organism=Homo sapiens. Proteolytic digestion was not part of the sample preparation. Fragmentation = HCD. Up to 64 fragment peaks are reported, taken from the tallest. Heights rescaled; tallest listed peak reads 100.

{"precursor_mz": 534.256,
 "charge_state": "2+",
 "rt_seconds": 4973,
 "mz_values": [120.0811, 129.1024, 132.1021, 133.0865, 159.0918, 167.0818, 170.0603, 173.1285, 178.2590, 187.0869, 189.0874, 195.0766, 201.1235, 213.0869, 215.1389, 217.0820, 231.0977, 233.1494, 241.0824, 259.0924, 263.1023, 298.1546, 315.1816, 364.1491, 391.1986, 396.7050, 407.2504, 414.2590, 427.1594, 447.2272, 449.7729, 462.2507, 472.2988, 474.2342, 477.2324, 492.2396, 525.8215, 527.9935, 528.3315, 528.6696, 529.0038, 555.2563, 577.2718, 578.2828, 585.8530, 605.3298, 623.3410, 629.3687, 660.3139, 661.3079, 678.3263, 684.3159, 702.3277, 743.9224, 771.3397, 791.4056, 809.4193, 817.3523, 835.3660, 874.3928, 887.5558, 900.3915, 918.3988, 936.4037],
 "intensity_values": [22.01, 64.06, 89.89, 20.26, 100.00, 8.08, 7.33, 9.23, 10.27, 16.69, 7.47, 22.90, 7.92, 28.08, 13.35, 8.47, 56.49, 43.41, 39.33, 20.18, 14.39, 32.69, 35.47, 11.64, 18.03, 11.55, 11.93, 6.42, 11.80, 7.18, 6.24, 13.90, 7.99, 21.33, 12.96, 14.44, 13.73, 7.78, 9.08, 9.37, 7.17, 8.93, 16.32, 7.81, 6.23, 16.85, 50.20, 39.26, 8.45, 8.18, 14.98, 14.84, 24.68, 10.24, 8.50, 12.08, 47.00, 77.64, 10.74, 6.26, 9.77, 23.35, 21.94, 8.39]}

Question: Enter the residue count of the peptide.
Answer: Residue count: 8.

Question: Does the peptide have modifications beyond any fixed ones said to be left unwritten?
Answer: No reportable modification.

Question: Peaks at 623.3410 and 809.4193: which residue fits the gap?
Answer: The residue mass of tryptophan (W) is 186.0793, which matches the gap of 186.0783.

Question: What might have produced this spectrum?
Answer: EEWKFDTL (high)

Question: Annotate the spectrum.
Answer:
  120.0811 imm(F)
  132.1021 y1
  159.0918 imm(W)
  189.0874 int. DT-CO
  215.1389 y2-H2O
  217.0820 int. DT
  231.0977 a2
  233.1494 y2
  241.0824 b2-H2O
  259.0924 b2
  263.1023 int. FD
  315.1816 int. WK
  364.1491 int. FDT
  391.1986 int. KFD
  396.7050 y6-NH3++
  427.1594 b3-H2O
  462.2507 int. WKF
  477.2324 y4-H2O
  555.2563 b4-H2O
  605.3298 y5-H2O
  623.3410 y5
  702.3277 b5-H2O
  791.4056 y6-H2O
  809.4193 y6
  817.3523 b6-H2O
  835.3660 b6
  918.3988 b7-H2O
  936.4037 b7

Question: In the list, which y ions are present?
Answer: y1, y2, y5 and y6.